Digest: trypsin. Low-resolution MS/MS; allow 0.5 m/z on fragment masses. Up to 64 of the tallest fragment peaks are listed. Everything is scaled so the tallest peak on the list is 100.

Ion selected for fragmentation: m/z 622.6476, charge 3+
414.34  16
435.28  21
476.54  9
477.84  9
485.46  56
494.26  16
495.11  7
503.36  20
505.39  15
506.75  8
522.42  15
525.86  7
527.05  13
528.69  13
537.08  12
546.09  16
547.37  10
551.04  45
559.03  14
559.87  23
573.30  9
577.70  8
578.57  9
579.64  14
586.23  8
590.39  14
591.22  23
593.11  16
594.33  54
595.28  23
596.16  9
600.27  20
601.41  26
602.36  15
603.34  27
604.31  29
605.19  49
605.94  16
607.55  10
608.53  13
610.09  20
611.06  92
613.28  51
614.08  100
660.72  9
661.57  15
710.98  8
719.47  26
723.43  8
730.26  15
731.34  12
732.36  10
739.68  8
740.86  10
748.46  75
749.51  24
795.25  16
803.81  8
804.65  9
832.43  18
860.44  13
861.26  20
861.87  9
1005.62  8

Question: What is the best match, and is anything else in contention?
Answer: AGEQQDKFTISNTGELK (prob. 99%)

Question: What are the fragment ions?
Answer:
748.46  y7
594.33  b11-H2O 2+
551.04  b10-H2O 2+
603.34  b11 2+
749.51  y7 M+1
559.87  b10 2+
503.36  b9 2+
860.44  b16 2+ or y15-H2O 2+
547.37  y5
740.86  y13 2+
803.81  b15 2+
1005.62  b9
739.68  b14 2+
710.98  b13 2+

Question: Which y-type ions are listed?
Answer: y5, y7 and y13.